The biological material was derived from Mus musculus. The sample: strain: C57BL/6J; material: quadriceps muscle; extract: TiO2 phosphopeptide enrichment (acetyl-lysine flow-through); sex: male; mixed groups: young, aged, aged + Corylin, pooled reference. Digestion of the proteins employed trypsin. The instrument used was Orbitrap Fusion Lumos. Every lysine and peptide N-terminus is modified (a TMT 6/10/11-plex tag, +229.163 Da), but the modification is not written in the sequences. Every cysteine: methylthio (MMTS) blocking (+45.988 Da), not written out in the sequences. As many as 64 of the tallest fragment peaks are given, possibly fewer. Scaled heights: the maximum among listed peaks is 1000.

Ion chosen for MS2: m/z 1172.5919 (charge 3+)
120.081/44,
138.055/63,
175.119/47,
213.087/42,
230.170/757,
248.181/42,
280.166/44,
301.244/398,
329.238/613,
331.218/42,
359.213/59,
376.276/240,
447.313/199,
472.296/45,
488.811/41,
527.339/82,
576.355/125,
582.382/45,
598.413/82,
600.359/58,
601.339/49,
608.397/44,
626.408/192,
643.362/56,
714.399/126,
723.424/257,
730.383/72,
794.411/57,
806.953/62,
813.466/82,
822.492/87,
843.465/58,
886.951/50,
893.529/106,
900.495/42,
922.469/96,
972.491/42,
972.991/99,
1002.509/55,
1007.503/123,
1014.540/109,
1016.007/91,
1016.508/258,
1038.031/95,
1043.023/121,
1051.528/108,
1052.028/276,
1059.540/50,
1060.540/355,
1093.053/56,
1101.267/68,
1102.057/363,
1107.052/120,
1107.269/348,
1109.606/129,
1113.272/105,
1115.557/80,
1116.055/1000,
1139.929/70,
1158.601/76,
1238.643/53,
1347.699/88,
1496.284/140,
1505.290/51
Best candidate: VPTVPPRPGS[Phospho]SLS[Phospho]GSIENLESEAVFEAK
Conf.: very low, 30%
Also possible: VPTVPPRPGS[Phospho]S[Phospho]LSGSIENLESEAVFEAK (very low, 25%); VPTVPPRPGS[Phospho]SLSGS[Phospho]IENLESEAVFEAK (very low, 25%)
Too few site-determining ions to place the modification firmly.
Measured neutral mass: 3514.754 Da
Annotation, taking the likeliest candidate: 120.081 [immonium F], 230.170 [tag ion], 280.166 [y3-17(2+)], 301.244 [a1], 329.238 [b1], 376.276 [y1], 447.313 [y2], 488.811 [b7(2+)], 527.339 [b3], 576.355 [y3], 598.413 [a4], 600.359 [b10-98(2+)], 608.397 [b4-18], 626.408 [b4], 723.424 [y4], 822.492 [y5], 893.529 [y6], 1109.606 [y8], 1139.929 [parent-98(3+)], 1238.643 [y9]